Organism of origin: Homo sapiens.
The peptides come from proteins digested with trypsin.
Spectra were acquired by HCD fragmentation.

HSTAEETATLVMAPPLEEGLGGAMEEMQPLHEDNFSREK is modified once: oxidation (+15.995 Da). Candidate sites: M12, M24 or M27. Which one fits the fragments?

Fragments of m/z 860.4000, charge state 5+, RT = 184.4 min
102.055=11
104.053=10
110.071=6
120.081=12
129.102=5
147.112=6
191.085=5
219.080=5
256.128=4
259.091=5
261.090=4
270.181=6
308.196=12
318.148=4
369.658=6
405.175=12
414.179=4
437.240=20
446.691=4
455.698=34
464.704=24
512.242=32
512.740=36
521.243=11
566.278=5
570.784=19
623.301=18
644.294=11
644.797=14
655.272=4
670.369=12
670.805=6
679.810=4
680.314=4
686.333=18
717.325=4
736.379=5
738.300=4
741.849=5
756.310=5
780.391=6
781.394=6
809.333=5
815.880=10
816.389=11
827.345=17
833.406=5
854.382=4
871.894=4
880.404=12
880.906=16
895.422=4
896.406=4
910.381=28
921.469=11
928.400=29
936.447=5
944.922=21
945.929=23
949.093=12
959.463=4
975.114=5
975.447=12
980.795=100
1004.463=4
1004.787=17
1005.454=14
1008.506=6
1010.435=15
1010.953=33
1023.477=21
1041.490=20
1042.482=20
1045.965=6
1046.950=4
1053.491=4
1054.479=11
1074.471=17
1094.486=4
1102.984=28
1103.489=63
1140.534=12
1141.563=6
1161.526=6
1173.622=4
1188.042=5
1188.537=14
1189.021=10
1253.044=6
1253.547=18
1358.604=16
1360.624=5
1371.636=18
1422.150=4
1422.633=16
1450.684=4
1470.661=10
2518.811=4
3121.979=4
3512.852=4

Fits M12, not M24: y26^3+ at 980.795, y18^2+ at 1074.471 and y19^2+ at 1102.984. The observation of y15^2+ at 944.922, y26^3+ at 980.795 and y19^2+ at 1102.984 is consistent with M12 and inconsistent with M27. The modification is placed on M12, which gives HSTAEETATLVM[+15.9949]APPLEEGLGGAMEEMQPLHEDNFSREK.

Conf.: secure, 99%
Interpreted peaks: imm(E) at 102.06, imm(M) at 104.05, imm(H) at 110.07, imm(F) at 120.08, y1-H2O at 129.10, y1 at 147.11, internal M[+15.9949]A-CO at 191.09, internal M[+15.9949]A at 219.08, internal EE at 259.09, internal ME at 261.09, internal PPL at 308.20, internal VM[+15.9949]A at 318.15, b7-H2O^2+ at 369.66, b8-H2O^2+ at 405.18, b8^2+ at 414.18, internal PPLE at 437.24, b9-H2O^2+ at 455.70, b9^2+ at 464.70, b10-H2O^2+ at 512.24, y8^2+ at 512.74, b10^2+ at 521.24, internal PPLEE at 566.28, b11^2+ at 570.78, internal PPLEEG at 623.30, b12^2+ at 644.29, b12^2+ iso1 at 644.80, b6 at 655.27, b13-H2O^2+ at 670.81, b13^2+ at 679.81, b13^2+ iso1 at 680.31, y11^2+ at 686.33, b7-H2O at 738.30, y12-NH3^2+ at 741.85, b7 at 756.31, y6 at 780.39, b8-H2O at 809.33, y13^2+ at 815.88, y13^2+ iso1 at 816.39, b8 at 827.35, b16^2+ at 833.41, y14-NH3^2+ at 871.89, y14^2+ at 880.40, y14^2+ iso1 at 880.91, y7 at 895.42, b9-H2O at 910.38, b9 at 928.40, y15^2+ at 944.92, y26^3+ at 980.80, y27^3+ at 1004.46, y16^2+ at 1010.44, b10-H2O at 1023.48, b10 at 1041.49, y17^2+ at 1045.97, y28^3+ at 1053.49, y18^2+ at 1074.47, y19-NH3^2+ at 1094.49, y19^2+ at 1102.98, y19^2+ iso1 at 1103.49, b11 at 1140.53, y9 at 1161.53, y21^2+ at 1188.04, y21^2+ iso1 at 1188.54, b13 at 1358.60, y25^2+ at 1422.15, y26^2+ at 1470.66